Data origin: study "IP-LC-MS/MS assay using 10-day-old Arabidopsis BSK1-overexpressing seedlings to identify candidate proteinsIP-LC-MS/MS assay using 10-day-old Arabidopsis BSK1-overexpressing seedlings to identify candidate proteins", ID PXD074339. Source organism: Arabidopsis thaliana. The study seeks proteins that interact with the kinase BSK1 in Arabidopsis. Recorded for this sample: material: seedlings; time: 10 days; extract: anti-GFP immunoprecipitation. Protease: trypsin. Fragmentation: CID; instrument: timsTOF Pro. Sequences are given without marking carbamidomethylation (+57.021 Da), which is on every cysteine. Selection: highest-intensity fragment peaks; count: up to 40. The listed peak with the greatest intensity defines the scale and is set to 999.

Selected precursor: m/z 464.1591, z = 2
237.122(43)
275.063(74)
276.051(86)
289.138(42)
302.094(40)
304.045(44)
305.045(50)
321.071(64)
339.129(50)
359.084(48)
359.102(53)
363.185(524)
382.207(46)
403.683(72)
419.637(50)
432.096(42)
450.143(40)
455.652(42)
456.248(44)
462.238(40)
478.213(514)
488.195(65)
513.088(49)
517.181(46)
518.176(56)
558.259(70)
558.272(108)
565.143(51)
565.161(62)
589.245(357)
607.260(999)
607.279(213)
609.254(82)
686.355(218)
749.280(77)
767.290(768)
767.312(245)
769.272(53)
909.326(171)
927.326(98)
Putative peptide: CCEDGMR 99%
Mods: only the fixed ones
Formula: C32H54N12O14S3
Theoretical neutral mass: 926.3045 Da
Mass error: -0.9 ppm
Bonds covered: 4 of 6
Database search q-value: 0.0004
Protein match: Complement C3 (C3, Q2UVX4)
Residues: 691-697
Species: Bos taurus
Observed mass: 926.304 Da
Order not shown by the fragments: G5-R7
Fragment matches: 289.14 = y2-NH3+, 321.07 = b2+, 363.19 = y3+, 455.65 = parent-NH3++, 478.21 = y4+, 565.14 = b4+, 589.25 = y5-H2O+, 607.26 = y5+, 749.28 = y6-H2O+, 767.29 = y6+, 927.33 = parent+